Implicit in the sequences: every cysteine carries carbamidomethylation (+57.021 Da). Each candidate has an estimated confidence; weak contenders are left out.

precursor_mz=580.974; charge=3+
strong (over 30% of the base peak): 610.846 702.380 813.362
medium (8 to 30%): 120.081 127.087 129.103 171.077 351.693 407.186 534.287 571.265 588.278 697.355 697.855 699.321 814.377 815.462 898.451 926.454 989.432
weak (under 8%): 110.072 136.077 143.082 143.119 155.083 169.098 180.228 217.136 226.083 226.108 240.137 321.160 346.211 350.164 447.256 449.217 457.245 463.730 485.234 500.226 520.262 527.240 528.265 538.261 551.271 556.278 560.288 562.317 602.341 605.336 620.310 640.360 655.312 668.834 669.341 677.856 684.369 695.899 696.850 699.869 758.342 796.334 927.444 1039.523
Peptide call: (carb)-DGRGAAQNIIPASTGAAK 50%
Measured neutral mass: 1739.900 Da
What each peak is:
  129.103 y1-H2O
  143.082 int(AA)
  169.098 int(PA)
  346.211 y4
  350.164 b7++
  351.693 y8++
  407.186 b8++
  447.256 y5
  463.730 b9++
  500.226 b5
  520.262 b10++
  534.287 y6
  560.288 b11-NH3++
  571.265 b6
  605.336 y7
  684.369 y8-H2O
  699.321 b7
  702.380 y8
  796.334 b8-NH3
  813.362 b8
  815.462 y9
  898.451 a9
  926.454 b9
  1039.523 b10

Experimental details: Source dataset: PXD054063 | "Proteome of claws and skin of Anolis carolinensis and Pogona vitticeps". Organisms in this study: Anolis carolinensis and Pogona vitticeps. The sample: material: back skin. Peptides were produced with trypsin as the protease. How were the spectra acquired? On Orbitrap Exploris 480, using HCD.